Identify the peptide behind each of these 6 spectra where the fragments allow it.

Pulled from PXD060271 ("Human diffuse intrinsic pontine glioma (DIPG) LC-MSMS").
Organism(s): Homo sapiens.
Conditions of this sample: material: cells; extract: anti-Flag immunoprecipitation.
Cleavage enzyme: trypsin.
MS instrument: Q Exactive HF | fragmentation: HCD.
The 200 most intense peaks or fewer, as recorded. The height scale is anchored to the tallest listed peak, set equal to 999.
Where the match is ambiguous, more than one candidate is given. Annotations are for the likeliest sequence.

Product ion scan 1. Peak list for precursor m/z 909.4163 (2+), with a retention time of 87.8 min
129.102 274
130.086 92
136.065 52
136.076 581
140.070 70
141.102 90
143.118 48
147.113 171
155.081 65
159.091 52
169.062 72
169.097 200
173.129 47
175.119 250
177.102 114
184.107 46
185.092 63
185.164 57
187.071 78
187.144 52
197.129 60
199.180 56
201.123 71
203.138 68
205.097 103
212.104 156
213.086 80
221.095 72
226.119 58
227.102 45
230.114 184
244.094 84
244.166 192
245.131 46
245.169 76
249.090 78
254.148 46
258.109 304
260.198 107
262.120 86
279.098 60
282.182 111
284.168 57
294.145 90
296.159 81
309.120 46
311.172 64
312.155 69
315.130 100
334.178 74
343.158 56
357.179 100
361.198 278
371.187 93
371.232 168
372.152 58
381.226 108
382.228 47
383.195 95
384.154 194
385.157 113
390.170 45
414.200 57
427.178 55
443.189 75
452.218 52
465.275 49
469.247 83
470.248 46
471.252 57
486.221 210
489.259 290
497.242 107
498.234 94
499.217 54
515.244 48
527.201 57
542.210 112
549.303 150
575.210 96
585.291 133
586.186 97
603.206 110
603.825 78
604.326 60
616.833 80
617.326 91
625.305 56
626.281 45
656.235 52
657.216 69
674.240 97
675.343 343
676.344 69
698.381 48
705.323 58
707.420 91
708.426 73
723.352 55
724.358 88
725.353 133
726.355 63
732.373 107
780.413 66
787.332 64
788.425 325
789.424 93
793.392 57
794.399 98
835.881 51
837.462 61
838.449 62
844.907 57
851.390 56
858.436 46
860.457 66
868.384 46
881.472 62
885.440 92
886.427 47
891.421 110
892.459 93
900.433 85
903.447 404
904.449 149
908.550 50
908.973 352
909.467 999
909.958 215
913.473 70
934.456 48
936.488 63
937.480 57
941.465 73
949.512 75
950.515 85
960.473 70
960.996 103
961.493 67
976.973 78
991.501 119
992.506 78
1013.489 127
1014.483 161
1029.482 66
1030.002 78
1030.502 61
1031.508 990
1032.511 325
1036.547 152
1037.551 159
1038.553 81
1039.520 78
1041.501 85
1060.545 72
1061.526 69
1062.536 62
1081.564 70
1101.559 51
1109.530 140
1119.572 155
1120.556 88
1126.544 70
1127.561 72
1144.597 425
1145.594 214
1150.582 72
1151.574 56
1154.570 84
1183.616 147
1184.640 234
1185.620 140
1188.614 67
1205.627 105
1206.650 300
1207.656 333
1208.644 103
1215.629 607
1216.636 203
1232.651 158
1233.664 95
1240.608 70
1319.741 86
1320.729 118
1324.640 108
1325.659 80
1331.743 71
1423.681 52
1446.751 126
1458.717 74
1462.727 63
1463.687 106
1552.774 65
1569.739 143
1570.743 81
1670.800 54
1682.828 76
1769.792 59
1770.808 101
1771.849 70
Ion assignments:
159.09	imm. W
175.12	y1
185.09	b2-CH4SO
221.10	a2
249.09	b2
357.18	int(IQD)
361.20	y2
489.26	y3
575.21	a5
586.19	b5-NH3
603.21	b5
656.24	b6-H2O
657.22	b6-NH3
674.24	b6
675.34	y4
676.34	y4 isotope
787.33	b7
788.43	y5
789.42	y5 isotope
851.39	b8-CH4SO
885.44	y6-H2O
886.43	y6-NH3
903.45	y6
904.45	y6 isotope
1013.49	y7-H2O
1014.48	y7-NH3
1031.51	y7
1032.51	y7 isotope
1127.56	y8-NH3
1144.60	y8
1145.59	y8 isotope
1215.63	y9
1216.64	y9 isotope
1569.74	y12
1570.74	y12 isotope
1670.80	y13
Peptide candidates:
  M(+15.99)TD(-18.01)QEAIQDLWQWR 65%
  M(+15.99)TDQE(-18.01)AIQDLWQWR 25%

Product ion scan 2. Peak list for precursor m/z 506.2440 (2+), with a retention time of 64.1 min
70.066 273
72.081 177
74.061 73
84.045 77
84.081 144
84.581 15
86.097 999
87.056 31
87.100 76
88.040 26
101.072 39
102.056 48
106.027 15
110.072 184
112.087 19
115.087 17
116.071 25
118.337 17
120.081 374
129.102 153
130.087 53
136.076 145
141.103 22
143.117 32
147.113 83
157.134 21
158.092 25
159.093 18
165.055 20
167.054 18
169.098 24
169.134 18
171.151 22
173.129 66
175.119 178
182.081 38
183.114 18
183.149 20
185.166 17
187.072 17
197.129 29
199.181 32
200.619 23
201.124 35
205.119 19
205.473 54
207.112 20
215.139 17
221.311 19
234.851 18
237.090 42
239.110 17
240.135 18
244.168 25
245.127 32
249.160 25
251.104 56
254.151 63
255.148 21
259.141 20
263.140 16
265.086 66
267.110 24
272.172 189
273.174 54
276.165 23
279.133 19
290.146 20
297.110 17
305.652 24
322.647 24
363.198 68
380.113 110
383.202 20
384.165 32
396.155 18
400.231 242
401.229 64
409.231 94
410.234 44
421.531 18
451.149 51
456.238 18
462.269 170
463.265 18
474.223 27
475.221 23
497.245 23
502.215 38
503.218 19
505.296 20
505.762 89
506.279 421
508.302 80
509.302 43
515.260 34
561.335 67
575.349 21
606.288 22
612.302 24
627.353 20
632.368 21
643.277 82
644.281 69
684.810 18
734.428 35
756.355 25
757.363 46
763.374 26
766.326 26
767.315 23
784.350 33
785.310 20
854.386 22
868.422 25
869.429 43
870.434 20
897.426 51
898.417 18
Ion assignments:
72.08	imm. V
74.06	imm. T
86.10	imm. L/I
87.10	imm. L/I isotope
88.04	imm. D
112.09	imm. R-NH3
158.09	y1-NH3
175.12	y1
237.09	a2
259.14	y2-NH3
265.09	b2
276.17	y2
363.20	y3
380.11	b3
451.15	b4
462.27	y4
497.25	precursor-H2O^2
561.34	y5
632.37	y6
Peptide candidates:
  C(+47.98)LDAVVSTR 85%
Bonds covered: 7 of 8

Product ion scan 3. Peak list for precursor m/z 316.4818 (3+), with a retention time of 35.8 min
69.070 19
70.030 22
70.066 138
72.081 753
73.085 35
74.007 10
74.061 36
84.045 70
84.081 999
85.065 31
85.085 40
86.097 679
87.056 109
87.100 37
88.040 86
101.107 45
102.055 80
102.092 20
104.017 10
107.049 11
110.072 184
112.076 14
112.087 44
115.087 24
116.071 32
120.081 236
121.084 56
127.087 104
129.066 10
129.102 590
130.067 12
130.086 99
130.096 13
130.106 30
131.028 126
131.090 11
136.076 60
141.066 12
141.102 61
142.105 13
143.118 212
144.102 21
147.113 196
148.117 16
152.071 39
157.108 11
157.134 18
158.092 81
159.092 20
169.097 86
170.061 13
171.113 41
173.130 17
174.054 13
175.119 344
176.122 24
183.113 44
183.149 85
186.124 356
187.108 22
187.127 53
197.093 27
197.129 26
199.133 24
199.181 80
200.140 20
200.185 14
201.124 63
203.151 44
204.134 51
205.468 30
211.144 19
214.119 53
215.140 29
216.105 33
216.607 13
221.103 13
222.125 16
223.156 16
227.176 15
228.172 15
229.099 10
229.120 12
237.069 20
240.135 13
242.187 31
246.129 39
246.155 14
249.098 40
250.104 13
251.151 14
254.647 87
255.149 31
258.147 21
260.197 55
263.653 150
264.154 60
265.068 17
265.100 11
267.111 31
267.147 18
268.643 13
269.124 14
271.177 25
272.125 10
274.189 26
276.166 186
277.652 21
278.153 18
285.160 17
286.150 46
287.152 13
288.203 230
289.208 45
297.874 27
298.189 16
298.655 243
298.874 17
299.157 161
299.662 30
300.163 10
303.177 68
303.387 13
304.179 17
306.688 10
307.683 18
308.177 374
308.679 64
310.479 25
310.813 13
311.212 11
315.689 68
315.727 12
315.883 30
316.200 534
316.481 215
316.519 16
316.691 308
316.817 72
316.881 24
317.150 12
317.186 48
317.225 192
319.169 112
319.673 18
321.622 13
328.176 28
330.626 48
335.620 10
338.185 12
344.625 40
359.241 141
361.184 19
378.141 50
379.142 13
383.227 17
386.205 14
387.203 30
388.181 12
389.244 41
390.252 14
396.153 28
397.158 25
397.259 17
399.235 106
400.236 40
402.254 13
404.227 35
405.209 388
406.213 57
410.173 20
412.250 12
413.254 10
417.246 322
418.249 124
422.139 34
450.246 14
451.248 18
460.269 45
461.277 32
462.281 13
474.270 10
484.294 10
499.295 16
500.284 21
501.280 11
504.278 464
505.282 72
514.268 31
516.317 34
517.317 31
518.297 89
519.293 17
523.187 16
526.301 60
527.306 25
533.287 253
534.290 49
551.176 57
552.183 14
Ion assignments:
74.06	y1^2
84.05	imm. E-H2O
84.08	imm. K-NH3
85.09	imm. K-NH3 isotope
86.10	imm. L/I
87.10	imm. L/I isotope
101.11	imm. K
102.06	imm. E
110.07	imm. H
129.10	y1-H2O
130.09	y1-NH3
136.08	imm. Y
147.11	y1
148.12	y1 isotope
199.13	y3^2
242.19	y2-H2O
254.65	y4-H2O^2
255.15	y4-H2O^2 isotope
260.20	y2
263.65	y4^2
264.15	y4^2 isotope
310.48	precursor-H2O^3
310.81	precursor-H2O^3 isotope
316.48	precursor^3
316.82	precursor^3 isotope
317.15	precursor^3 2nd isotope
319.17	y5^2
319.67	y5^2 isotope
335.62	b5-H2O^2
344.63	b5^2
397.26	y3
422.14	b3
523.19	a4
526.30	y4
527.31	y4 isotope
551.18	b4
552.18	b4 isotope
Peptide candidates:
  M(+15.99)YE(-18.01)EHLK 35%

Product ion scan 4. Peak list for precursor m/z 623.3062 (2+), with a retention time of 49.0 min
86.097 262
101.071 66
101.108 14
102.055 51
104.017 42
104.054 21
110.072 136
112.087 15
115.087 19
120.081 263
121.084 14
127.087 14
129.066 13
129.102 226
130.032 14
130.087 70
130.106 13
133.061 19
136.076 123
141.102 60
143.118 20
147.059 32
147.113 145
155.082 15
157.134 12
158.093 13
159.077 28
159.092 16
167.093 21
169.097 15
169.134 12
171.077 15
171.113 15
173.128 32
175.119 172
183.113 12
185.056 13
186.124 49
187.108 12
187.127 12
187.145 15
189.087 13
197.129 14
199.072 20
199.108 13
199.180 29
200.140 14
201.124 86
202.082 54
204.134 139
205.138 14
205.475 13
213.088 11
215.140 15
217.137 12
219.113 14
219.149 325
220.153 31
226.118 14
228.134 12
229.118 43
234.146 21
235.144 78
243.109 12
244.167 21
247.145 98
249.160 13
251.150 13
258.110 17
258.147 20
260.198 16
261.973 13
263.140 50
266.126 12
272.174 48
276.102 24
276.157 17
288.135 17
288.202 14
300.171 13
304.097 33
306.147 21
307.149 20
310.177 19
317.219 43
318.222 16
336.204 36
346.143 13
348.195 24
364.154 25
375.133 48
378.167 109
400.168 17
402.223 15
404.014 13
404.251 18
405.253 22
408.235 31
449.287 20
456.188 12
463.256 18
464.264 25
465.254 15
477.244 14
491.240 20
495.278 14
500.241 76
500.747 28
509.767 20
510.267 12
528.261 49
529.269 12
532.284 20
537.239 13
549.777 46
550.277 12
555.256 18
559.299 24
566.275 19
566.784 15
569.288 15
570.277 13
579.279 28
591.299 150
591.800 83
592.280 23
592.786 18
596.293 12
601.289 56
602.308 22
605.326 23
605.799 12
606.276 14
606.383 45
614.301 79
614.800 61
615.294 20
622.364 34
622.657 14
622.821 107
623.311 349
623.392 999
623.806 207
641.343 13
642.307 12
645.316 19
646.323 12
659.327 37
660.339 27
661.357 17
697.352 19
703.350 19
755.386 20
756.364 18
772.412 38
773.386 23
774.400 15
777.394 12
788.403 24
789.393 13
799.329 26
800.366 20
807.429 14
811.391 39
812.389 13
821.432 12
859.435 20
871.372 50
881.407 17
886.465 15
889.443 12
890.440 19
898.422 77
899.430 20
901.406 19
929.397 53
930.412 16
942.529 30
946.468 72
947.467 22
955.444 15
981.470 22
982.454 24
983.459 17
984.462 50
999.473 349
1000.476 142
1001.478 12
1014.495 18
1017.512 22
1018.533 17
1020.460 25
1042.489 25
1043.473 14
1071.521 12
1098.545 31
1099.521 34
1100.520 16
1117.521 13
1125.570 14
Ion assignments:
86.10	imm. L/I
101.07	imm. Q
101.11	imm. K
120.08	imm. F
121.08	imm. F isotope
129.10	y1-H2O
130.09	y1-NH3
130.11	y1-H2O isotope
143.12	int(LG-CO)
147.11	y1
171.08	int(TS-H2O)
171.11	int(LG)
173.13	int(VT-CO)
183.11	int(VT-H2O)
186.12	y2-H2O
187.11	y2-NH3
187.13	y2-H2O isotope
189.09	int(TS)
201.12	int(VT)
202.08	int(SN)
204.13	y2
205.14	y2 isotope
219.15	a2
220.15	a2 isotope
247.15	b2
317.22	y3
318.22	y3 isotope
348.20	b3
491.24	y9-H2O^2
500.24	y9^2
500.75	y9^2 isotope
549.78	y10^2
550.28	y10^2 isotope
579.28	y5-NH3
614.30	precursor-H2O^2
614.80	precursor-H2O^2 isotope
623.31	precursor^2
697.35	y6
811.39	y7
812.39	y7 isotope
881.41	y8-NH3
898.42	y8
899.43	y8 isotope
901.41	a8
929.40	b8
981.47	y9-H2O
982.45	y9-NH3
983.46	y9-NH3 isotope
999.47	y9
1000.48	y9 isotope
1001.48	y9 2nd isotope
1014.50	a9
1042.49	b9
1098.55	y10
1099.52	b10
1100.52	b10 isotope
Peptide candidates:
  FVTSNTQELGK, carrying a sodium ion in place of a proton (+21.982 Da) at an undetermined site 90%

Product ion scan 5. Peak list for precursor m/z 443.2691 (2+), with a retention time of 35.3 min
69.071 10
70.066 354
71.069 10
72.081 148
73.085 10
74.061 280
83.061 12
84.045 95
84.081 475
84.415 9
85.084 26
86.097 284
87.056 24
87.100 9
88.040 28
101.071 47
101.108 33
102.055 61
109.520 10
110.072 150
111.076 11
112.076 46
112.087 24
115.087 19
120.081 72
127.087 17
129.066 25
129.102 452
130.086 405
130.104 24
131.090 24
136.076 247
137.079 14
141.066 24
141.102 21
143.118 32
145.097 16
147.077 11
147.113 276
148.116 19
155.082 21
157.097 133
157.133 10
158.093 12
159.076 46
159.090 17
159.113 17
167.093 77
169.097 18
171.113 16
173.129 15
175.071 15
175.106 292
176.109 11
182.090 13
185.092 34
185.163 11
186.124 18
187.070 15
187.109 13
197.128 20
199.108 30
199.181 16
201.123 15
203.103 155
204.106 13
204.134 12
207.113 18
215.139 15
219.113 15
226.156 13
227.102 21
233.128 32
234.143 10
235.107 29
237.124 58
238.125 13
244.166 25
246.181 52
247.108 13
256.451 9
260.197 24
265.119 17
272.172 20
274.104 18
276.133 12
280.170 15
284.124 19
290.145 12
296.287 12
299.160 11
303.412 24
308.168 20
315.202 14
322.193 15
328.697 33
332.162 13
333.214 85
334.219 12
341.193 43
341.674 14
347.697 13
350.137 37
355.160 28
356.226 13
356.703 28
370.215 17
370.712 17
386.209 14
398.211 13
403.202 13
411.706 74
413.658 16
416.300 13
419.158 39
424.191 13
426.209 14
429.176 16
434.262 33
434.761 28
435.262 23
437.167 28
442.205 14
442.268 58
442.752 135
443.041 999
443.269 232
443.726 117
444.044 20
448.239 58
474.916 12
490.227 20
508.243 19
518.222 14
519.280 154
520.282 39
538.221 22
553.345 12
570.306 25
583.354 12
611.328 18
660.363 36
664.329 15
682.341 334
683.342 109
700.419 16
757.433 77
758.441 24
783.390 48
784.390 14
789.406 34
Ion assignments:
72.08	imm. V
73.09	imm. V isotope
84.08	imm. K-NH3
85.08	imm. K-NH3 isotope
86.10	imm. L/I
87.10	imm. L/I isotope
101.11	a1
110.07	imm. H
111.08	imm. H isotope
120.08	imm. F
129.10	y1-H2O
130.09	y1-NH3
130.10	y1-H2O isotope
131.09	y1-NH3 isotope
147.11	y1
148.12	y1 isotope
169.10	b2-NH3
186.12	b2
341.19	y2
370.22	b6^2
370.71	y6-NH3^2
434.26	precursor-H2O^2
434.76	precursor-H2O^2 isotope
435.26	precursor-H2O^2 2nd isotope
443.27	precursor^2
553.35	y4
700.42	y5
757.43	y6
758.44	y6 isotope
Peptide candidates:
  KGFVLH(+57.02)K 80%

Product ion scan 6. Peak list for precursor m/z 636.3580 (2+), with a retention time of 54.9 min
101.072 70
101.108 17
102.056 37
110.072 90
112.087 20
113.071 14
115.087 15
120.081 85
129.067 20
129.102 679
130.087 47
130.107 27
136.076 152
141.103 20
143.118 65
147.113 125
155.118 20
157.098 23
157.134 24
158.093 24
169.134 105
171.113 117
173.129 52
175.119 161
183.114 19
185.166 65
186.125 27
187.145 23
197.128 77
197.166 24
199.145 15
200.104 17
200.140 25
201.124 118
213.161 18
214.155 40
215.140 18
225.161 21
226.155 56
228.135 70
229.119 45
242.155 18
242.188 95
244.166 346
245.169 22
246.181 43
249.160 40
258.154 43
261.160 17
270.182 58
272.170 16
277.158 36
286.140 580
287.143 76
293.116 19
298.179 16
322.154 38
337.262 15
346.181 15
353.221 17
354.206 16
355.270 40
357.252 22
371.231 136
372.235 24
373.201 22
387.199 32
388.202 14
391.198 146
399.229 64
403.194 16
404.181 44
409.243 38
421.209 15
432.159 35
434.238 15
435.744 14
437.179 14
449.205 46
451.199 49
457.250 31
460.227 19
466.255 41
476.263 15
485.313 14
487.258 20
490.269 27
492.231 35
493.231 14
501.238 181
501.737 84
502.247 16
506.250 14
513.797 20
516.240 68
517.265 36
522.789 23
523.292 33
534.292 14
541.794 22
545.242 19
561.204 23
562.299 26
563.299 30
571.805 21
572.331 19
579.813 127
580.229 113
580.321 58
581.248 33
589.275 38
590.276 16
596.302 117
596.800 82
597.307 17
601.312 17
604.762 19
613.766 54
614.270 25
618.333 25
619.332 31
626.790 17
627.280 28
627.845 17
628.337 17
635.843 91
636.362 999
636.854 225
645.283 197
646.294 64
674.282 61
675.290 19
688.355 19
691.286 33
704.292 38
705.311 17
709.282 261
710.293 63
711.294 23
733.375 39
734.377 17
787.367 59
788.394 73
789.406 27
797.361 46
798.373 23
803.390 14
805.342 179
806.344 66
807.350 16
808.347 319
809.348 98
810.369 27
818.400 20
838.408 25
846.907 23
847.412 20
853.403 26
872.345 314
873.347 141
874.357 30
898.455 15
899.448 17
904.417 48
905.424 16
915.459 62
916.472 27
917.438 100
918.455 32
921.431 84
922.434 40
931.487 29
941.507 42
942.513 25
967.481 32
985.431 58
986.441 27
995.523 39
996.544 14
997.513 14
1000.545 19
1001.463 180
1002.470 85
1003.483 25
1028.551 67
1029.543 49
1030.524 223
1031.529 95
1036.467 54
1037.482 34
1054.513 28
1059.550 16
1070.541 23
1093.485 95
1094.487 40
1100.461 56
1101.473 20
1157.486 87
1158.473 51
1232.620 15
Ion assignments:
101.07	imm. Q
101.11	imm. K
102.06	imm. E
129.10	y1-H2O
130.09	y1-NH3
130.11	y1-H2O isotope
147.11	y1
225.16	b2-NH3
226.16	y2-H2O
242.19	b2
244.17	y2
245.17	y2 isotope
337.26	b3-H2O
355.27	b3
357.25	y3
485.31	y4
563.30	b9^2
579.81	y9^2
627.85	precursor-NH3^2
788.39	y6
915.46	b7
917.44	y7
1000.55	a8
1028.55	b8
1030.52	y8
1031.53	y8 isotope
Peptide candidates:
  IKLEC(+57.02)E(+14.02)QIPK 80%